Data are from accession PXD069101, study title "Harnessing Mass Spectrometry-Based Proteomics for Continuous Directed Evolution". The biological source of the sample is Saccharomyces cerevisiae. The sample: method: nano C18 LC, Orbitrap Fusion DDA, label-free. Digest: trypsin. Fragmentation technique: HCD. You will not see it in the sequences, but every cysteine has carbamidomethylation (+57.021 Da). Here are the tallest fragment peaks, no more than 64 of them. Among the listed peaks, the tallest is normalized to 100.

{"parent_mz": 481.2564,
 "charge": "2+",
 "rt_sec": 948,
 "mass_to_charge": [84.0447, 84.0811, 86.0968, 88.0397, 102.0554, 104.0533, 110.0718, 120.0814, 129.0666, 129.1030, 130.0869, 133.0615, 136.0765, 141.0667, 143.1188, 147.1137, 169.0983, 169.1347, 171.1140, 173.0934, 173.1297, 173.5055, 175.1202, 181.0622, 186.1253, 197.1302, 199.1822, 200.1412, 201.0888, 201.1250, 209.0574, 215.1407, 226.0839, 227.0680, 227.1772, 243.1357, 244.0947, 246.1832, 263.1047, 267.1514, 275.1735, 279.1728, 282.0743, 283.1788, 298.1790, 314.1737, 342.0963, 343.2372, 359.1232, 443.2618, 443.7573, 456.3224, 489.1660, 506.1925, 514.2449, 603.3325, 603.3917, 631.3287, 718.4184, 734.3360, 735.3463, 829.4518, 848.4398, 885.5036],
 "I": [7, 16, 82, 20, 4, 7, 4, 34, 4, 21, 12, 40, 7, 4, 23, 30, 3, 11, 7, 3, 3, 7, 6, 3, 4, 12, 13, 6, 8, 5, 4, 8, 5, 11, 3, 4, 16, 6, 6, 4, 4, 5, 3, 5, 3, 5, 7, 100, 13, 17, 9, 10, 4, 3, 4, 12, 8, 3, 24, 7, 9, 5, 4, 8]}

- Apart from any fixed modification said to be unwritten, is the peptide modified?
  The answer is no.

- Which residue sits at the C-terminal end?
  Lysine (K).

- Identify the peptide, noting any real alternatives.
  1. DQDFIPVK (99%)

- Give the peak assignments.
  343.24 is y3 | 86.10 is imm. L/I | 120.08 is imm. F | 147.11 is y1 | 718.42 is y6 | 129.10 is y1-H2O | 88.04 is a1 | 244.09 is b2 | 84.08 is imm. K-NH3 | 359.12 is b3 | 197.13 is PV internal | 130.09 is y1-NH3 | 227.07 is b2-NH3 | 169.13 is PV-CO internal | 456.32 is y4 | 603.39 is y5 | 342.10 is b3-NH3 | 84.04 is imm. Q-NH3 | 263.10 is DF internal | 246.18 is y2 | 829.45 is y7-NH3 | 226.08 is b2-H2O | 489.17 is b4-NH3 | 506.19 is b4

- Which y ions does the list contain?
  y1, y2, y3, y4, y5 and y6.

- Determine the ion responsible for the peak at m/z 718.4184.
  The signal at m/z 718.4184 is annotated y6: the last 6 residues (DFIPVK), charge 1+.

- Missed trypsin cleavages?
  No site was missed.

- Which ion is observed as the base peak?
  The peak at m/z 343.2372 comes from y3, that is, the last 3 residues (PVK), charge 1+.